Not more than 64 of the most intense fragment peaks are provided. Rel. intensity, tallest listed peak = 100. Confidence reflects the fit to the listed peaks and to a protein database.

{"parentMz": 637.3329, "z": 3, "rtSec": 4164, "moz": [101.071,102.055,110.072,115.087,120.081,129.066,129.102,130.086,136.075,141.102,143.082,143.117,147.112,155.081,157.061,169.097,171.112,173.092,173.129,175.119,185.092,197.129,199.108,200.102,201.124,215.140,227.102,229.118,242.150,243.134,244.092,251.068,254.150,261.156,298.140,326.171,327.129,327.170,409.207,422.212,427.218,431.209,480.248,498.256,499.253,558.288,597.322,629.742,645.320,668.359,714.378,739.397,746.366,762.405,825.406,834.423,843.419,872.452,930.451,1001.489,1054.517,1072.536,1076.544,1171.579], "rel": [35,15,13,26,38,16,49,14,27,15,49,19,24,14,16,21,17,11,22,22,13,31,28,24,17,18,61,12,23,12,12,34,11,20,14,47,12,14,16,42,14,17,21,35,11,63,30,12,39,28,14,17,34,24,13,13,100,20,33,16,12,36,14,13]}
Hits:
* AAVPEVTAVAASPTSPAEGGK | firm
Explained intensity: 50%
Bond coverage: 12 of 20
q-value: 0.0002
Protein: Uncharacterized protein (D9Q98_008303, A0A9D4TGC9)
Residues: 230-250
Protein's organism: Chlorella vulgaris
Fragment ions: 843.419 y9, 558.288 y6, 143.082 b2, 129.102 y1-H2O, 326.171 int(VPE), 422.212 y9^2, 645.320 y7, 498.256 int(PEVTA), 746.366 y8, 930.451 y10, 597.322 int(PEVTAV), 668.359 b7, 115.087 a2, 147.112 y1, 242.150 b3, 261.156 y3, 739.397 b8, 1001.489 y11, 102.055 immonium E, 130.086 y1-NH3, 427.218 int(PEVT), 298.140 int(PAE), 825.406 y9-H2O, 244.092 int(EGG), 1054.517 y12-H2O

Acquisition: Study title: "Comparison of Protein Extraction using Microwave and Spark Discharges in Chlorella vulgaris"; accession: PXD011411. The sample was obtained from Chlorella vulgaris. Sample details: material: whole cells; treatment: spark discharge; extract: pellet; time: directly processed. The protease here was trypsin. Instrument = Q Exactive; fragmentation = HCD.